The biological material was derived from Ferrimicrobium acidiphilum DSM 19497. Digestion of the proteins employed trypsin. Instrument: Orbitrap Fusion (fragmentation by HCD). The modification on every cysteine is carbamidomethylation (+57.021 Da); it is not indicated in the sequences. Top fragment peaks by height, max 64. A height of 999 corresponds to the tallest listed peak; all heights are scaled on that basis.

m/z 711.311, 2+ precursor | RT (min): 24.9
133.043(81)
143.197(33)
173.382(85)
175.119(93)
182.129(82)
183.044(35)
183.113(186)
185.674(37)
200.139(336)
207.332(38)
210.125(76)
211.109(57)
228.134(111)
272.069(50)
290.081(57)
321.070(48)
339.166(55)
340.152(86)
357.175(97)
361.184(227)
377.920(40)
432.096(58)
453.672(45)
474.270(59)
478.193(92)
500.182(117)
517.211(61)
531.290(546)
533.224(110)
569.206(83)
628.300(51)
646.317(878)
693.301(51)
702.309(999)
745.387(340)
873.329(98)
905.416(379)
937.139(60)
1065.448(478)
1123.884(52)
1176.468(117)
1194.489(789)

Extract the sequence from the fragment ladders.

The neutral mass is 1420.607 Da for the 2+ precursor at m/z 711.311.

y series (read from the C-terminus; start 19.018, water plus a proton):
y1 175.119: +156.101 = R
y ion 361.184: +186.065 = possibly W, or A + D, or E + G (order not shown)
y ion 474.270: +113.086 = L/I
y ion 531.290: +57.020 = G
y ion 646.317: +115.027 = a gap consistent with D
y ion 745.387: +99.070 = V
y ion 905.416: +160.029 = C(+57.02)
y ion 1065.448: +160.032 = C(+57.02)
y ion 1194.489: +129.041 = E
Gap between the last y ion and the whole peptide (MH+): 227.13 = possibly A + R, or L/I + N, or Q + V (order not shown)

Here is the b series, read from the N-terminus and starting from a proton (1.007):
b2 228.134: +227.127 = possibly A + R, or L/I + N, or Q + V (order not shown)
b3 357.175: +129.041 = E
b4 517.211: +160.036 = C(+57.02)

Reading, N- to C-terminus: <227.127>ECCV<115.027>GL<186.065>R (unresolved stretches are given as masses). L is written for L/I.

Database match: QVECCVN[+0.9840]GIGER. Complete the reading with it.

- QV: calculated 227.127, observed 227.127
- N[+0.9840]: calculated 115.027, observed 115.027
- GE: calculated 186.064, observed 186.065
Calculated mass 1420.607 Da; observed 1420.607 Da.

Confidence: 0.99
Fragment assignments: 702.309 is p-H2O(2+) | 646.317 is y6 | 1194.489 is y10 | 531.290 is y5 | 1065.448 is y9 | 905.416 is y8 | 745.387 is y7 | 200.139 is a2 | 361.184 is y3 | 500.182 is b4-NH3 | 228.134 is b2 | 533.224 is y9(2+) | 873.329 is b7-H2O | 357.175 is b3 | 175.119 is y1 | 340.152 is b3-NH3 | 133.043 is imm C(cam) | 210.125 is b2-H2O | 517.211 is b4 | 474.270 is y4 | 211.109 is b2-NH3 | 290.081 is internal-EC | 339.166 is b3-H2O | 628.300 is y6-H2O | 272.069 is internal-EC-H2O | 321.070 is internal-CC